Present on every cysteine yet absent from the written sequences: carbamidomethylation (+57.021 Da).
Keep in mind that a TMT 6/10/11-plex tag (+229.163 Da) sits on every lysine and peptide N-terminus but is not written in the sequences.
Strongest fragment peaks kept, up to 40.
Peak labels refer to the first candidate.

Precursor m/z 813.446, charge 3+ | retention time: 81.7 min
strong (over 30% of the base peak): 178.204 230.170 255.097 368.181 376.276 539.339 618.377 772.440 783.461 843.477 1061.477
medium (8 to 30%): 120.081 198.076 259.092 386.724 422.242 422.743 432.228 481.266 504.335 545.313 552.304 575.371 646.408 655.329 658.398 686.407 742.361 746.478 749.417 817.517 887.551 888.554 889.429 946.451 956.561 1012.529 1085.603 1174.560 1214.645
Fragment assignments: immonium F = 120.08, whole tag = 230.17, y1 = 376.28, b2 = 432.23, y2 = 539.34, b3 = 545.31, b4 = 658.40, y3 = 686.41, b5 = 772.44, y4 = 783.46, b6 = 843.48, b7 = 956.56, y6 = 1012.53, b8 = 1085.60, b9 = 1214.65
Proposed peptides:
1. SDLLNALEEVIDNPFYK | confident, 99%
Modifications: only the fixed ones | Formula: C106[13C]8H178N22[15N]2O34 | Intensity explained: 42% | Cleavages seen: 13 of 16 | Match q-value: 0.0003 | From protein: UDP-glucuronosyltransferase (Ugt2b36, Q3UEP4) | Observed mass: 2437.316 Da | Order taken from the database: S1-D2, V10-I11, D12-N13
Probable co-eluting peptide: YFDSFGDLSSASAIMGNAK (3+, m/z 813.75): y4 = 618.38, b3 = 655.33, b4 = 742.36, y5 = 749.42, b5 = 889.43, b6 = 946.45, b7 = 1061.48, b8 = 1174.56

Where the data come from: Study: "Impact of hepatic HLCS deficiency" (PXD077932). Sample from Mus musculus. The sample: run type: fraction series; material: liver; genotype: Hlcs floxed; time: 24 h fasted; tmt mix: eGFP-injected control and iCre-injected Hlcs liver knockout; fraction: 10. Proteins were digested with trypsin. Acquired on Orbitrap Fusion Lumos with HCD.